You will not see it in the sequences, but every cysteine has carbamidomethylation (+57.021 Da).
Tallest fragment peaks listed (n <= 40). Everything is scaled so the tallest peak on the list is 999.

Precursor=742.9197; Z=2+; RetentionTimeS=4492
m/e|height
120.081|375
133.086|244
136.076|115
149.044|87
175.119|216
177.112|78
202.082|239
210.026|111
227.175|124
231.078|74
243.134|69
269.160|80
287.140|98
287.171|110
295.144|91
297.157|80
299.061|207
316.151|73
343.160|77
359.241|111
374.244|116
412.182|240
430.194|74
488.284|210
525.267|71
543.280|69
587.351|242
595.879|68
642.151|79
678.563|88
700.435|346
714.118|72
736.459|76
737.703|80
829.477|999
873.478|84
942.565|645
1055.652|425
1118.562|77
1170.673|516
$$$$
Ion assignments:
y1 175.119
b3 202.082
int LL 227.175
int LE 243.134
b4-H2O 297.157
int SLD 316.151
y3 359.241
b5-H2O 412.182
b5 430.194
y4 488.284
b6-H2O 525.267
b6 543.280
y5 587.351
y6 700.435
y7 829.477
y8 942.565
y9 1055.652
y10 1170.673
Potential peptides: {"GGSLDLLELVEALR": "confident, 99%"}
Elemental formula: C65H113N17O22; Precursor mass error: +0.2 ppm; Intensity explained: 66%; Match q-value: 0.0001; Taxon: Synechocystis sp.

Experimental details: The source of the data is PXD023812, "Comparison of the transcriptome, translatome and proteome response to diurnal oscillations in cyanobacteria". Species sampled: Synechocystis sp. PCC 6803 substr. GT-I. Sample conditions: strain: PCC 6803 substrain GT-I; material: cells; medium: BG-11; setting: turbidostat photobioreactor, artificial day-night light regime, 7% CO2. The digest was prepared with trypsin. Instrument = Q Exactive HF; fragmentation = HCD.